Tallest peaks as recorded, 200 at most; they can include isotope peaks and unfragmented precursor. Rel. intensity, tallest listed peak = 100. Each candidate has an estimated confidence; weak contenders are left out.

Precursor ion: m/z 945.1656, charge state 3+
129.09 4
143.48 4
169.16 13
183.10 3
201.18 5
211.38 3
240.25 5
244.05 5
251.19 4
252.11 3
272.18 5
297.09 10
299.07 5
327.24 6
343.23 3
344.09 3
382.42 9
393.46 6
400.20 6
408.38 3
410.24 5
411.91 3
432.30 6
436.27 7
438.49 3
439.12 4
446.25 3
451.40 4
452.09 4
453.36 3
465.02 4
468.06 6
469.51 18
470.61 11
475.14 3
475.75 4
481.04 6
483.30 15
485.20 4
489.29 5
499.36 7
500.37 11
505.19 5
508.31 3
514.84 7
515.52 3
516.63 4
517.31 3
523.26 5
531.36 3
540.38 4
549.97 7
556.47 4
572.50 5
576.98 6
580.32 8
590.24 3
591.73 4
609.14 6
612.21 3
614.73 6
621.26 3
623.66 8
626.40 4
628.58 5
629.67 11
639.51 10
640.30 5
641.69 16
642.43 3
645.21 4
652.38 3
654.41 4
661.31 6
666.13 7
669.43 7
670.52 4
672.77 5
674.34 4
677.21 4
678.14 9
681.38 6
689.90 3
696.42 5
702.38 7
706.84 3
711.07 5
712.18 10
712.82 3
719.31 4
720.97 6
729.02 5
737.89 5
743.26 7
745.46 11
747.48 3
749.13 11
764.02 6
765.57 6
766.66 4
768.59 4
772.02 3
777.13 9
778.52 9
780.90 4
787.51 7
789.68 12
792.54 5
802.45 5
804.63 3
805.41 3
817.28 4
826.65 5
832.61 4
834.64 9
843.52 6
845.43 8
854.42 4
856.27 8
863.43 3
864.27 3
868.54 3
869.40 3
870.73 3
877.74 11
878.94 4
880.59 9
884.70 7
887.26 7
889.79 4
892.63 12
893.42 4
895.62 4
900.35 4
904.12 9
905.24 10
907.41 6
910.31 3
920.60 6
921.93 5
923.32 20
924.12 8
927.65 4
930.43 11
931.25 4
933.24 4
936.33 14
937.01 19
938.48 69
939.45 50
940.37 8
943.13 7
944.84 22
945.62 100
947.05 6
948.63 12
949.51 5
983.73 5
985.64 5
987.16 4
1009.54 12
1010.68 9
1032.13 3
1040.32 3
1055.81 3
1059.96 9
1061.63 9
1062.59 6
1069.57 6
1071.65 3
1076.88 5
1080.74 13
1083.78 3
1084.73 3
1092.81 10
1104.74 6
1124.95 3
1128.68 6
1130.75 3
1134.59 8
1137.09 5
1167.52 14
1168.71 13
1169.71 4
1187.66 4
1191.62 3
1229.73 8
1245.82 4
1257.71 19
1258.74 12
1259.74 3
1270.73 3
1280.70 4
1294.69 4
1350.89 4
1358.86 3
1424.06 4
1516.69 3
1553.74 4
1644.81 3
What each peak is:
- 272.18: y2
- 483.30: y4
- 938.48: y9
- 1009.54: y10
- 1080.74: y11
- 1167.52: y12
- 1280.70: y13
- 669.43: y14^2+
- 887.26: y19^2+
- 778.52: b6
- 1061.63: b9
- 629.67: b11^2+
- 678.14: b12^2+
- 749.13: b14^2+
- 1553.74: b15
- 877.74: b17^2+
- 930.43: b8-H2O
- 904.12: b18-H2O^2+
- 1229.73: a11
- 948.63: b8 or b19^2+
- 1257.71: b11 or y26^2+
- 931.25: b8-H2O isotope
- 1010.68: y10 isotope
- 1168.71: y12 isotope
Peptide call: YRIEESLGLPVPAAGISAAPAESAPNPR
Assignment confidence: very strong
Modified residues: none | Theoretical neutral mass: 2832.4770 Da | Cleavages seen: 12 of 27 | Protein match: Chemotaxis protein (BK022_20050, A0A1S1P403) | Position in protein: 6-33 | Organism: Methylorubrum extorquens | Residues whose order the peaks leave open: Y1-S6, L7-L9, P10-V11, P20-A24, P25-N26, P27-R28

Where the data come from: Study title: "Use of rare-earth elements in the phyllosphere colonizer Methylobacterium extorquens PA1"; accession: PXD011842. Sample species: Methylorubrum extorquens PA1. Sample conditions: strain: PA1; material: bacterial cells. Proteins were subjected to digestion with trypsin. The fragmentation method was HCD, and the measurements were made on Orbitrap Fusion. Fragment masses are of low resolution, good to about 0.5 m/z.